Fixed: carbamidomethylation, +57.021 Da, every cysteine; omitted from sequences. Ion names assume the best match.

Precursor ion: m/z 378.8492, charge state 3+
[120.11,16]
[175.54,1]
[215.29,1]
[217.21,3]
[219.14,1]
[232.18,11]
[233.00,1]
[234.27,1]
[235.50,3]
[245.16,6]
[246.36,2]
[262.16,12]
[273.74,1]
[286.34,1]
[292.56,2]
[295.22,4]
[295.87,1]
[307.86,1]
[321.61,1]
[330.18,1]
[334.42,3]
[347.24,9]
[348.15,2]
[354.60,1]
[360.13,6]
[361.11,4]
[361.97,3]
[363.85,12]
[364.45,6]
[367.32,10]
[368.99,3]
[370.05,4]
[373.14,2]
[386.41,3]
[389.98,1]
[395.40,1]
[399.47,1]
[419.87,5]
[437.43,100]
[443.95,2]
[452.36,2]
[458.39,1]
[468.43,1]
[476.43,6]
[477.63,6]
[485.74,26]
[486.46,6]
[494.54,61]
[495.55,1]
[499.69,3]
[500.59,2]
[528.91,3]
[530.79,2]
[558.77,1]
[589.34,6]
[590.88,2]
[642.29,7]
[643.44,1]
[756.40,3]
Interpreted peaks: 232.18 = y(2) | 347.24 = y(3) | 589.34 = y(5) | 295.22 = y(5)++ | 363.85 = y(6)++ | 437.43 = y(7)++ | 494.54 = y(8)++ | 262.16 = b(2) | 452.36 = b(7)++ | 245.16 = b(2)-NH3 | 642.29 = b(5)-NH3 | 120.11 = imm. F | 643.44 = b(5)-NH3 isotope
Candidate: FNFHLEDGR - 0.99
PTMs: none | Elemental formula: C51H71N15O15 | Precursor error: +0.3 ppm | Explained intensity: 63% | Cleavages seen: 6 of 8 | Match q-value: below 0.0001 | Residues the ladder does not order: L5-E6, G8-R9

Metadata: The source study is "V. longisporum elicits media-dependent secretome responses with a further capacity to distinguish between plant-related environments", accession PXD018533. The sample was prepared from Verticillium longisporum. The sample: strain: Vl43; material: culture supernatant (exoproteome); medium: simulated xylem medium; time: 4 days in test medium after 4 days pre-culture. Protease for the digest: trypsin. Spectra from LTQ Orbitrap Velos, fragmentation method CID. Fragment m/z values are accurate only to about 0.5.